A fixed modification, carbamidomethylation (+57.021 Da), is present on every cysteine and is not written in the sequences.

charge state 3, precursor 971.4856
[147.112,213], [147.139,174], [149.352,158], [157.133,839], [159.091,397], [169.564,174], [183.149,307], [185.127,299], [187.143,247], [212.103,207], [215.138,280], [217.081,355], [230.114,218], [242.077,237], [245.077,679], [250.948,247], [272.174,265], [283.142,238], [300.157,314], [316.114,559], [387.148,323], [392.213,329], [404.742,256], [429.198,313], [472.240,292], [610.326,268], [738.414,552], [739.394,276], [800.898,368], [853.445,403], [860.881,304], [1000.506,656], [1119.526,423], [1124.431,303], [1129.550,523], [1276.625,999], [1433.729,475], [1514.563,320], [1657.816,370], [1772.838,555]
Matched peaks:
ion	m/z
y1	147.112
y4	392.213
y6	610.326
y7	738.414
y8	853.445
y9	1000.506
y10	1129.550
y11	1276.625
y15++	800.898
y16	1657.816
b2	185.127
b3	300.157
b4	429.198
a2	157.133
int. TI-CO	187.143
int. QT-H2O	212.103
int. TI	215.138
int. DE-CO	217.081
int. QT	230.114
int. DE	245.077
int. GPAG	283.142
int. DEA	316.114
immonium W	159.091
First choice: AIDEAQTILWNGPAGVFEFDKFASGTK (prob. 99%)
Mods: none
Monoisotopic mass: 2911.4392 Da
Precursor error: -1.5 ppm
Share of listed intensity explained: 65%
Backbone bonds with an ion: 13 of 26
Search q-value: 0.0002
Protein match: Phosphoglycerate kinase (MMYC01_206016, A0A175W3X8)
Location: 327-353
Species: Madurella mycetomatis
Observed mass: 2911.435 Da
Order not shown by the fragments: A1-I2, A5-N11, P13-V16, F22-A23, S24-T26

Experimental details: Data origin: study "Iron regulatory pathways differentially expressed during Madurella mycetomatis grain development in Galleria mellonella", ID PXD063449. The sample was taken from Madurella mycetomatis. Conditions of this sample: strain: MM55; material: mycelia; treatment: iron limitation; time: 7 days; medium: iron-deplete yeast nitrogen base with glucose and glutamine, pH 6.5; extract: SDS lysate, FASP tryptic digest. Proteins were proteolysed with trypsin. Instrument: Q Exactive, HCD.